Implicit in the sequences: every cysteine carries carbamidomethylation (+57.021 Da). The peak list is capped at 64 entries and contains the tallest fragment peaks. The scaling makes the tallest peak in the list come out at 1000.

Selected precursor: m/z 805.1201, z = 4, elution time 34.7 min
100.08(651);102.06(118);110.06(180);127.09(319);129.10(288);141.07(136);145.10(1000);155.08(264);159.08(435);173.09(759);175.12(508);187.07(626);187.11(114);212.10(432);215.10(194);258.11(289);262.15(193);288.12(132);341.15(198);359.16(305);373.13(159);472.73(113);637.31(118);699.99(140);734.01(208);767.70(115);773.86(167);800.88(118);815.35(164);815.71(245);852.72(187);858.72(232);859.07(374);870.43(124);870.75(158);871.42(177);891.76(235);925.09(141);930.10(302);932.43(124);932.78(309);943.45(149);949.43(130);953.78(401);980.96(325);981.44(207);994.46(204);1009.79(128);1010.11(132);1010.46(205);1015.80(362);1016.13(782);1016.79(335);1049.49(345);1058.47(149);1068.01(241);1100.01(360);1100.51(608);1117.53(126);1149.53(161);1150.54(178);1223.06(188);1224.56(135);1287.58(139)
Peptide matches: {"ATGEADVEFVTHEDAVAAMSKDKNNM[Oxidation]QHR": 0.99}
Modified residues: oxidation on M26; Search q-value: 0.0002; Protein match: Heterogeneous nuclear ribonucleoprotein H3 (HNRNPH3, P31942); Location: 233-261; Taxon: Homo sapiens; Neutral mass: 3216.451 Da
Ions assigned: 102.06 = immonium E, 141.07 = int. TG-H2O, 145.10 = a2, 155.08 = b2-H2O, 159.08 = int. TG, 173.09 = b2, 175.12 = y1, 187.07 = int. GE, 187.11 = int. DV-CO, 212.10 = b3-H2O, 215.10 = int. DV, 258.11 = int. GEA, 288.12 = int. TGE, 341.15 = b4-H2O, 359.16 = b4, 373.13 = int. GEAD, 637.31 = y10 2+, 699.99 = y18 3+, 773.86 = y13 2+, 800.88 = prec-NH3 4+, 815.35 = y6, 815.71 = y21 3+, 858.72 = y22 3+, 891.76 = y23 3+, 930.10 = y24 3+, 943.45 = y7, 953.78 = y25 3+, 980.96 = y17 2+, 1015.80 = y27 3+, 1016.13 = y27 3+ 13C, 1049.49 = y18 2+, 1058.47 = y8, 1068.01 = y19-CH4SO 2+, 1100.01 = y19 2+, 1100.51 = y19 2+ 13C, 1149.53 = y20 2+, 1223.06 = y21 2+, 1287.58 = y22 2+

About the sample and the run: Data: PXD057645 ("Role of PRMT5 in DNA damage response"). Organism of origin: Homo sapiens. Proteins were subjected to digestion with trypsin. Fragmentation by HCD; spectra measured on Orbitrap Exploris 240.